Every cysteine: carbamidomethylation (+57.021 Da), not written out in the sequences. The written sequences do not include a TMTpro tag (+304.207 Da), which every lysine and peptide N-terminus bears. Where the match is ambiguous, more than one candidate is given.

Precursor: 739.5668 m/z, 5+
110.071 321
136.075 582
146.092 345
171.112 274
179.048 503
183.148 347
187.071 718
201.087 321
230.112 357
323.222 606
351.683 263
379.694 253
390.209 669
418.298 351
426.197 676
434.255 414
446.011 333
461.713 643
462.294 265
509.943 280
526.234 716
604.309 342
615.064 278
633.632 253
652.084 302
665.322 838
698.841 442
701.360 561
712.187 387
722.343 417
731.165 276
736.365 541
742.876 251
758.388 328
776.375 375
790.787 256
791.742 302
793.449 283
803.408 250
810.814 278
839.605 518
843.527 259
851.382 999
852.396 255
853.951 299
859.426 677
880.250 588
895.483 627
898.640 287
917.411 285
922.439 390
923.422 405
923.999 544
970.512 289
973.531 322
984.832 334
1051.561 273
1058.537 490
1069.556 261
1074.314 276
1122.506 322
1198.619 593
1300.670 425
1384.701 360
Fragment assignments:
mz,ion
390.209,y4
604.309,y6 +VD
701.360,y7 +P
758.388,y8 +G
379.694,y8++
859.426,y9 +T
1069.556,y11 +PL
1198.619,y12 +E
1384.701,y14 +SV
434.255,b1 +E
665.322,b3 +AC
722.343,b4 +G
851.382,b5 +E
922.439,b6 +A
1122.506,b8 +EA
1051.561,y11-H2O
426.197,internal PVDGG
110.071,imm(H)
Candidate: EACGEAEAVATQCPAPLIHSVEPLTGPVDGGTR, probability 90%
Mods: only the fixed ones
Molecular formula: C150[13C]7H254N42[15N]2O54S2
Theoretical neutral mass: 3692.8099 Da
Share of listed intensity explained: 33%
Cleavages seen: 14 of 32
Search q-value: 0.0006
Neutral mass: 3692.798 Da

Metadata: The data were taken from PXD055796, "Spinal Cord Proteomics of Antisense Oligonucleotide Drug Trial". Source organism: Homo sapiens. The sample: run type: fraction series; material: spinal cord tissue; extract: high-pH reversed-phase peptide fraction; fraction: 55. Proteolytic enzyme: trypsin. Instrument: Orbitrap Astral (fragmentation by HCD).